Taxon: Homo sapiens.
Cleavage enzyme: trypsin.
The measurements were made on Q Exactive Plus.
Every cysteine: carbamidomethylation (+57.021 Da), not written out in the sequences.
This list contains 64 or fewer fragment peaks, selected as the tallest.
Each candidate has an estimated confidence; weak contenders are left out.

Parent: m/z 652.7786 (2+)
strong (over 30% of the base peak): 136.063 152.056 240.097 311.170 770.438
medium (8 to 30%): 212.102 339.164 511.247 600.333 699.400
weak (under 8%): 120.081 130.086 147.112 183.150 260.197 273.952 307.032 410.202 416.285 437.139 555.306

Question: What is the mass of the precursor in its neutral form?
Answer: It comes to 1303.543 Da, via (m/z − 1.00728) × 2.

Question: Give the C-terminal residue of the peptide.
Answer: That is lysine (K).

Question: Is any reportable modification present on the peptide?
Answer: Yes, the following: acetylation on the N-terminus, phosphorylation on S2 and phosphorylation on S7.

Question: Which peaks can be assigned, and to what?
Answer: 130.086 -> y1-NH3; 147.112 -> y1; 240.097 -> b3-H3PO4; 260.197 -> y2; 339.164 -> b4-H3PO4; 410.202 -> b5-H3PO4; 416.285 -> y4; 437.139 -> b4; 600.333 -> y6-H3PO4; 699.400 -> y7-H3PO4; 770.438 -> y8-H3PO4

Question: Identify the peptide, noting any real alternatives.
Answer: (+42.01)-AS(+79.97)GVAVS(+79.97)DGVIK
Confidence in the match: 99%